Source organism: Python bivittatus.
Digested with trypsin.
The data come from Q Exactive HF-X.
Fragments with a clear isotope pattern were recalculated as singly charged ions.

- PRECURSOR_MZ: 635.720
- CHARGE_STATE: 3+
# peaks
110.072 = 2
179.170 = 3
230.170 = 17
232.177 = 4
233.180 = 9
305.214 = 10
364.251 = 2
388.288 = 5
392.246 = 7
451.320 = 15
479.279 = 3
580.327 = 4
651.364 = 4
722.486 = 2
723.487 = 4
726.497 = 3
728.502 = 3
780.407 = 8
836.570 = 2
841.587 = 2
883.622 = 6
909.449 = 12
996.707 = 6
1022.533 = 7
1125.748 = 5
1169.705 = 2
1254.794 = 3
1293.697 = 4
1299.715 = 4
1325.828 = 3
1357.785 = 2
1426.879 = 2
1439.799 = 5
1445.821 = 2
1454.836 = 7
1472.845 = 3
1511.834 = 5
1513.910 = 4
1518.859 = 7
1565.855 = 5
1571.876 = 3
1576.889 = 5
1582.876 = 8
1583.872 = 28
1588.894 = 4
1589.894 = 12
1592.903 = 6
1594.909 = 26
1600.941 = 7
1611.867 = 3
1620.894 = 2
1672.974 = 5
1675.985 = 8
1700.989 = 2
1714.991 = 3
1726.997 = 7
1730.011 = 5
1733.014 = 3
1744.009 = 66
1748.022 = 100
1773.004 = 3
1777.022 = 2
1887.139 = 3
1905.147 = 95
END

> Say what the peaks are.
cleaved tag	305.214
a1	364.251
b1	392.246
y1	451.320
b2	479.279
b3	580.327
b4	651.364
b5	780.407
y2	883.622
b6	909.449
y3	996.707
b7	1022.533
y4	1125.748
y5	1254.794
y6	1325.828
y7	1426.879
b8	1454.836
y8	1513.910
parent	1905.147

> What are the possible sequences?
{"(tmtpro)-SSTAEEIK(tmtpro)K(tmtpro)": "near certain, 99%"}

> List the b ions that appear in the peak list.
b1, b2, b3, b4, b5, b6, b7 and b8.

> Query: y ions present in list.
y1, y2, y3, y4, y5, y6, y7 and y8.